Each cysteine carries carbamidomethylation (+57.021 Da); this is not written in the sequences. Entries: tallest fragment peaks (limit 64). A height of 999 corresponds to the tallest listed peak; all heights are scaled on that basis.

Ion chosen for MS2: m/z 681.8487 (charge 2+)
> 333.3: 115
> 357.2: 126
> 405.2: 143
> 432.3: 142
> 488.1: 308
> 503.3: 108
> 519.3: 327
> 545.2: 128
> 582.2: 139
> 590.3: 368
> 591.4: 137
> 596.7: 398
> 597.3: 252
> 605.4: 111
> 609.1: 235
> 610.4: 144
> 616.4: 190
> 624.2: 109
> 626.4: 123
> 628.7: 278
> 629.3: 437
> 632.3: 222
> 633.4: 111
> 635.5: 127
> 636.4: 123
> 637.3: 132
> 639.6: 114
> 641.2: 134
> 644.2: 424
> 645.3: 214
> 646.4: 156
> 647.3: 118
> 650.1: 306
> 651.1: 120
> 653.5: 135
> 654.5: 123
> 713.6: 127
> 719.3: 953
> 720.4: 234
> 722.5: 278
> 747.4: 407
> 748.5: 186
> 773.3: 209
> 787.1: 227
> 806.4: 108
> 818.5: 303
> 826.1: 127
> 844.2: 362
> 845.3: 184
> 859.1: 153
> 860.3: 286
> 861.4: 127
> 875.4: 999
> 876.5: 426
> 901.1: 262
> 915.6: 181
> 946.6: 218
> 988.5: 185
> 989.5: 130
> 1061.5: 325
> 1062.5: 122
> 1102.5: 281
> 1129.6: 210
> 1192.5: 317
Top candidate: AVMDAGVEASVVSK (99%)
Modified residues: none; Calculated monoisotopic mass: 1361.6861 Da; Mass error: -2.4 ppm; Backbone bonds with an ion: 11 of 13; Order not shown by the fragments: A1-V2, S13-K14
Fragment assignments: 333.3 y3, 432.3 y4, 488.1 b5, 519.3 y5, 545.2 b6, 590.3 y6, 591.4 y6+i, 596.7 y12^2, 644.2 b7, 645.3 b7+i, 719.3 y7, 720.4 y7+i, 773.3 b8, 818.5 y8, 875.4 y9, 876.5 y9+i, 946.6 y10, 1061.5 y11, 1062.5 y11+i, 1129.6 b12, 1192.5 y12

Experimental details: The sample is from Trypanosoma cruzi Dm28c. Sample details: strain: Dm28c; genotype: wild type. Proteins were subjected to digestion with trypsin. What were the spectra measured on? LTQ Orbitrap XL ETD. The fragment scans are low resolution (about ±0.5 m/z).